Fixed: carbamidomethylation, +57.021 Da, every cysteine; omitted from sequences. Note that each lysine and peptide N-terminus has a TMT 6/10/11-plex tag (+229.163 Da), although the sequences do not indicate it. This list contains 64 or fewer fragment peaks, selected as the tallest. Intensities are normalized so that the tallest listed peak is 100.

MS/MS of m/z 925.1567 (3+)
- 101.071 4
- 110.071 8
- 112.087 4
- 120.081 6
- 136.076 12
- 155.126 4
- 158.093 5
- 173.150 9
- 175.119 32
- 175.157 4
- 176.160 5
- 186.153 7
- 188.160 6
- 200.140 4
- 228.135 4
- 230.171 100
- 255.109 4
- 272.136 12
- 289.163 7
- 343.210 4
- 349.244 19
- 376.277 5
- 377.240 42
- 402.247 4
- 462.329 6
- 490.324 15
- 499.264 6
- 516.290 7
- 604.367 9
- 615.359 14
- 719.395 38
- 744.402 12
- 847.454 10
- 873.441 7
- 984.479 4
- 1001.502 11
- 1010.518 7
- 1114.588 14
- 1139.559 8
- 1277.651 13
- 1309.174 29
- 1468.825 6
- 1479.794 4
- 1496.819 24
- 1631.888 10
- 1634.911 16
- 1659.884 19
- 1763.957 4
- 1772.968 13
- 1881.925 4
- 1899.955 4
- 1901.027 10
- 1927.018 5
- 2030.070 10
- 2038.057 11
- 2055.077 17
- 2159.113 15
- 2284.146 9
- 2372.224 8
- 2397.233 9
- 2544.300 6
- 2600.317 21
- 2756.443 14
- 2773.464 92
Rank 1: FINDQYEKYLQEEVNINR
Conf.: 99%
Elemental formula: C119[13C]8H195N29[15N]2O38
Calculated mass: 2772.4488 Da
Precursor mass error: -0.2 ppm
Matched intensity: 85%
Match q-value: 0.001
Protein match: Septin-9 (SEPTIN9, Q9UHD8)
Position in protein: 382-399
Neutral mass: 2772.448 Da
Explained peaks: 230.171 -> intact tag, 2773.464 -> precursor, 377.240 -> b1, 719.395 -> b4, 175.119 -> y1, 1496.819 -> b8, 1659.884 -> b9, 349.244 -> a1, 2055.077 -> y14, 1634.911 -> y11, 490.324 -> b2, 2159.113 -> b13, 615.359 -> y5, 1114.588 -> y9, 1277.651 -> y10, 1772.968 -> b10, 272.136 -> y2-NH3, 744.402 -> y6, 136.076 -> Y immonium, 2038.057 -> y14-NH3, 1001.502 -> y8, 847.454 -> b5, 1901.027 -> b11, 2030.070 -> b12, 1631.888 -> a9, 2397.233 -> y17, 604.367 -> b3, 2284.146 -> y16, 2372.224 -> b15, 1139.559 -> b7, 516.290 -> y4, 873.441 -> y7, 289.163 -> y2, 1010.518 -> b6, 120.081 -> F immonium, 1468.825 -> a8, 462.329 -> a2, 499.264 -> y4-NH3, 1927.018 -> y13, 158.093 -> y1-NH3, 402.247 -> y3, 228.135 -> int. IN, 1479.794 -> b8-NH3, 1763.957 -> y12, 112.087 -> R-NH3 immonium, 200.140 -> int. IN-CO, 101.071 -> Q immonium, 984.479 -> y8-NH3

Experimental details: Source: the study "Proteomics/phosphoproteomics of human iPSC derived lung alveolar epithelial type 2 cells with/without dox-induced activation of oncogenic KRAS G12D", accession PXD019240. Sample species: Homo sapiens. Protease used: trypsin. The measurements were made on Q Exactive HF-X. Fragment m/z values are singly charged equivalents where a charge could be assigned, and as recorded otherwise.